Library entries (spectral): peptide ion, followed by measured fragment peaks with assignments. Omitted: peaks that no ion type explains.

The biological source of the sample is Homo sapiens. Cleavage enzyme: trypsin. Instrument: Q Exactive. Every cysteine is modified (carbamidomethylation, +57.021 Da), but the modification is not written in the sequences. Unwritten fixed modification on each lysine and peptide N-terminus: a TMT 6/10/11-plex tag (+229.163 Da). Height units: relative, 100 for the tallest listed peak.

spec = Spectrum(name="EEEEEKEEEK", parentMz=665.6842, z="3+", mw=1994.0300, mzs=[230.1695,376.2747,359.2116,634.3589,331.2168,746.3348,875.3788,488.2538,763.4015,617.2960,505.3166,460.2585,589.3023,745.3914,718.3419,616.3484,681.3434,560.8328,689.8753,810.3853,616.8224,625.3544], intensities=[100,17,14,11,10,10,10,10,9,9,9,6,6,5,5,5,5,5,4,4,4,4], ann=["intact tag","y1","b1","y3","a1","b4","b5","b2","y4","b3","y2","a2","a3","y4-H2O","a4","y3-H2O","b7^2","y5^2","y7^2","b9^2","b6^2","y6^2"])
Confidence: firm, 99%

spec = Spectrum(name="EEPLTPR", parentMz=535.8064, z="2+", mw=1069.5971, mzs=[488.2544,230.1697,583.3552,255.1446,359.2119,585.3069,175.1187,698.3905,670.3955,272.1711,460.2595,331.2171,158.0921,712.3972,771.4428,799.4376,183.1489,211.1436,112.0868,312.1905,356.1920,781.4270,294.1803,694.3863,373.2188,565.3451,526.8005], intensities=[100,60,60,51,45,39,39,38,33,28,26,20,18,17,11,11,11,10,10,9,9,8,8,5,5,5,5], ann=["b2","intact tag","y5","y2-NH3","b1","b3","y1","b4","a4","y2","a2","a1","y1-NH3","y6","a5","b5","internal-PL-CO","internal-PL","Imm-R-NH3","internal-PLT","y3-NH3","b5-H2O","internal-PLT-H2O","y6-H2O","y3","y5-H2O","parent-H2O^2"])
Confidence: firm, 99%

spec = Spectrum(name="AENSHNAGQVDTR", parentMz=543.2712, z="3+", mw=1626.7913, mzs=[110.0712,276.1664,631.3246,603.3295,175.1189,430.2498,441.7166,230.1699,613.3131,860.4200,158.0923,675.3414,301.2071,746.3796,186.0873,516.2976,384.6948,259.1400,402.2545,843.3936,505.7458,273.2122,252.1090,197.1031,768.3831,740.3882,257.1243,258.1554,374.1670,112.0868,391.1935,497.2348,375.6904,658.3145,207.0879,217.0816,225.0976,618.3210,339.1418], intensities=[100,73,41,27,17,17,14,13,12,12,11,10,10,9,9,8,7,6,5,5,5,4,4,4,3,3,3,3,2,2,2,2,2,2,2,2,2,2,2], ann=["Imm-H","y2","b4","a4","y1","b2","b6^2","intact tag","b4-H2O","y8","y1-NH3","y6","b1","y7","internal-NA","a3","b5^2","y2-NH3","a2","y8-NH3","b8^2","a1","internal-HN","internal-SH-CO","b5","a5","internal-AGQ","y2-H2O","y3-NH3","Imm-R-NH3","y3","b8-NH3^2","b5-H2O^2","y6-NH3","internal-SH-H2O","internal-DT","internal-SH","y5","internal-NSH"])
Confidence: firm, 99%

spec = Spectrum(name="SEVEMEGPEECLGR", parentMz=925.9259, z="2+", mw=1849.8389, mzs=[230.1696,674.3535,446.2441,917.4135,175.1186,991.4597,934.4363,805.3970,545.3124,1177.4901,634.2964,505.2546,646.3600,284.1239,158.0919,356.1448,227.1019,418.2497,1046.4559,215.1131,317.2020,133.0425,906.4453,517.3183,1405.6040,112.0865,246.1266,229.1177,860.3848,616.2820,777.4045,155.0811,232.1401,290.0799,488.2300,274.1212,199.1068], intensities=[100,72,65,47,47,37,32,32,28,25,25,24,20,20,18,17,17,16,15,14,14,13,13,12,12,11,11,11,11,9,9,8,8,8,8,7,7], ann=["intact tag","b4","b2","y8","y1","b7","b6","b5","b3","y10","y5","y4","a4","internal-EGP","y1-NH3","internal-PEE","internal-PE","a2","y9","y2-NH3","b1","Imm-C(cam)","a6","a3","y12","Imm-R-NH3","internal-CL-CO","internal-EV","y7","y5-H2O","a5","internal-GP","y2","internal-EC","y4-NH3","internal-CL","internal-PE-CO"])
Confidence: firm, 99%

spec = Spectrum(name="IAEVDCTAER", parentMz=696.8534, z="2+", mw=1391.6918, mzs=[230.1697,175.1186,636.2751,543.3325,757.4265,315.2585,343.2533,1050.4542,642.4029,414.2902,158.0919,112.0864,133.0424,917.4606,287.1344,515.3384,850.3684,619.2485,304.1615,889.4667,375.1976,386.2948], intensities=[100,32,28,20,20,15,12,11,8,7,7,5,4,4,4,4,3,3,3,3,3,3], ann=["intact tag","y1","y5","b3","b5","a1","b1","y9","b4","b2","y1-NH3","Imm-R-NH3","Imm-C(cam)","b6","y2-NH3","a3","y7","y5-NH3","y2","a6","y3","a2"])
Confidence: firm, 99%